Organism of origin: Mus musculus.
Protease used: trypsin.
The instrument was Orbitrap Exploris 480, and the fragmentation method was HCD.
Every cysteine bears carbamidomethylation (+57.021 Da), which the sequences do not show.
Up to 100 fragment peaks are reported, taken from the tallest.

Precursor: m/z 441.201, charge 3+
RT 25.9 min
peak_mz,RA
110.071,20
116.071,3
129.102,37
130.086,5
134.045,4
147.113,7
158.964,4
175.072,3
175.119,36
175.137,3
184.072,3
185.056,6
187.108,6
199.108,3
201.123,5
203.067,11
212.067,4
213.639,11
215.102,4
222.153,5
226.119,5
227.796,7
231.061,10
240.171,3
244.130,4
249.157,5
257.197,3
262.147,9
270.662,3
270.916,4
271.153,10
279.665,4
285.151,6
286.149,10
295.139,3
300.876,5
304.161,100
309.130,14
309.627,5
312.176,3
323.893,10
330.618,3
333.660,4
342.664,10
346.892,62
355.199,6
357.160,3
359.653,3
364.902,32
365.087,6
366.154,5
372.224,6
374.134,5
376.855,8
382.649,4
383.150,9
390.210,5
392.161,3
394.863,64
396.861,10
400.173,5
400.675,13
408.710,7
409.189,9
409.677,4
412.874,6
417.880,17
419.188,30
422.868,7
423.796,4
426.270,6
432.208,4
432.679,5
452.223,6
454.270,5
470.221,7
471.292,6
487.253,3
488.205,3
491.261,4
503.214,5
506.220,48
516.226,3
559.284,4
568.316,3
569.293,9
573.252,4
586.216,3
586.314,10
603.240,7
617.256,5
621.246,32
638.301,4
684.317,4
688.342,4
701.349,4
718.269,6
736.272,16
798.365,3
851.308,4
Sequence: KKDVDDDSDER
Match confidence: very strong
Theoretical neutral mass: 1320.5794 Da
Identified fragments: [(175.119, "y(1)"), (304.161, "y(2)"), (419.188, "y(3)"), (506.220, "y(4)"), (621.246, "y(5)"), (736.272, "y(6)"), (851.308, "y(7)"), (257.197, "b(2)"), (129.102, "b(2)++"), (372.224, "b(3)"), (471.292, "b(4)"), (586.314, "b(5)"), (701.349, "b(6)"), (286.149, "y(2)-H2O"), (488.205, "y(4)-H2O"), (603.240, "y(5)-H2O"), (718.269, "y(6)-H2O"), (240.171, "b(2)-NH3"), (355.199, "b(3)-NH3"), (454.270, "b(4)-NH3"), (569.293, "b(5)-NH3"), (285.151, "b(5)-NH3++"), (684.317, "b(6)-NH3"), (342.664, "b(6)-NH3++"), (798.365, "b(7)-H2O"), (400.173, "b(7)-NH3++"), (175.072, "internal DS-CO"), (185.056, "internal DS-H2O"), (187.108, "internal DV-CO"), (203.067, "internal DS"), (215.102, "internal DV"), (231.061, "internal DD"), (244.130, "internal KD")]